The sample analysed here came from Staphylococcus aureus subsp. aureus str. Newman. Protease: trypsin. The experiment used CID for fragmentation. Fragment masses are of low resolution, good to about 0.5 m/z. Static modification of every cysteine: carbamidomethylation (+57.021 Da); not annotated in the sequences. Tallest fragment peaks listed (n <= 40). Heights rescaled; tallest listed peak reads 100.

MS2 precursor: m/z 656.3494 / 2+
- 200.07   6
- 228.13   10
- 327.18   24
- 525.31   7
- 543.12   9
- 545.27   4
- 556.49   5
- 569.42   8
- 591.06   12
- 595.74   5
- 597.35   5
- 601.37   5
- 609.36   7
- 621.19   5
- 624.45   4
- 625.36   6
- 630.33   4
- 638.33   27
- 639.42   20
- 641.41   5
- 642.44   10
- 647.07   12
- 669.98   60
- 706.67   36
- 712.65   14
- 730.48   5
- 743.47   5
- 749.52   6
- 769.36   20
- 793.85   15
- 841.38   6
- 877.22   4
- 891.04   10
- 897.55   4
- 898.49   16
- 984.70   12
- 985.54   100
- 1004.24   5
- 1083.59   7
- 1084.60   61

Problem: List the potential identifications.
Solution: NLVSEVTDAVEK(+8), probability 0.99

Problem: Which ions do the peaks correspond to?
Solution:
- a2, 200.07
- b2, 228.13
- b3, 327.18
- b5-H2O, 525.31
- b5 or y10²⁺, 543.12
- y5, 569.42
- b6-H2O, 624.45
- b6-NH3, 625.36
- b6, 642.44
- prec-H2O²⁺, 647.07
- y6, 669.98
- b7, 743.47
- y7, 769.36
- b8-NH3, 841.38
- y8, 898.49
- y9, 985.54
- y10, 1084.60

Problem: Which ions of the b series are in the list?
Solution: b2, b3, b6 and b7.

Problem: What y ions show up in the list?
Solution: y5, y6, y7, y8, y9 and y10.

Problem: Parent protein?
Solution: Probable tautomerase SAV1363 (SAV1363, P67526), residues 19 to 30.